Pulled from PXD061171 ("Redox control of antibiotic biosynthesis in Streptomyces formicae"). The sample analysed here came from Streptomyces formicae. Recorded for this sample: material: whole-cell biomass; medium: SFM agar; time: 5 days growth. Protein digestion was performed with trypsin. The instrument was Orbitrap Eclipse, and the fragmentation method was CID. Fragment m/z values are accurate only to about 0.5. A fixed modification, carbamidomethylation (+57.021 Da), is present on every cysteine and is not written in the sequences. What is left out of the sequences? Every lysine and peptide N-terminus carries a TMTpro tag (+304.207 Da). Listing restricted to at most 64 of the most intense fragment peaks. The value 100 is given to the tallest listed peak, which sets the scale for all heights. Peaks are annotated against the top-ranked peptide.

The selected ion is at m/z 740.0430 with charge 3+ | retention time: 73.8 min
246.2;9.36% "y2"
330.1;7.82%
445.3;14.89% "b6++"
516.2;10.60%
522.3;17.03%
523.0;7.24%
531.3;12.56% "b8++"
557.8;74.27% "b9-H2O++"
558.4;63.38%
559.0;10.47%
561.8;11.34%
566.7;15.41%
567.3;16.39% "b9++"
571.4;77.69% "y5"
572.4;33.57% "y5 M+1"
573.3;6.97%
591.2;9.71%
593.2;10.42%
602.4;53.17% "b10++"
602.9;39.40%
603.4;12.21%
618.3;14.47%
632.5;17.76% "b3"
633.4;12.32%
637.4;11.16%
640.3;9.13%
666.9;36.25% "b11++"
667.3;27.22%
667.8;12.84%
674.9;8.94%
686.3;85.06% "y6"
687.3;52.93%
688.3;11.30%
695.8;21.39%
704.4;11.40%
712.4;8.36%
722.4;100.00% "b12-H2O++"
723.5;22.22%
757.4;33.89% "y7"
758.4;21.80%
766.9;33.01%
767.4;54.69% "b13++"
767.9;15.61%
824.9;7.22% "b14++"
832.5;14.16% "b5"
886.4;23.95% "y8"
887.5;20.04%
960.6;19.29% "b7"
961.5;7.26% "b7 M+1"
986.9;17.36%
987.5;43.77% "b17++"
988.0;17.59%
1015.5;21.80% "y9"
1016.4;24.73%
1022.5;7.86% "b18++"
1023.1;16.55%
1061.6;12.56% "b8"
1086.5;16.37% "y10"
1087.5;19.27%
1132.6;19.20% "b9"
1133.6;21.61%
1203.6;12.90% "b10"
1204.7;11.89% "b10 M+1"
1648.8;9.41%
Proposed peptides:
1. DLVAEGATAAEEADPEVAR (0.99)
Modified residues: only the fixed ones
Monoisotopic mass: 2217.1086 Da
Precursor error: -0.6 ppm
Matched intensity: 56%
Bonds covered: 13 of 18
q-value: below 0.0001
Species: Streptomyces formicae
Measured neutral mass: 2217.107 Da
Stretches of unproven order: D1-V3, A4-E5, P15-V17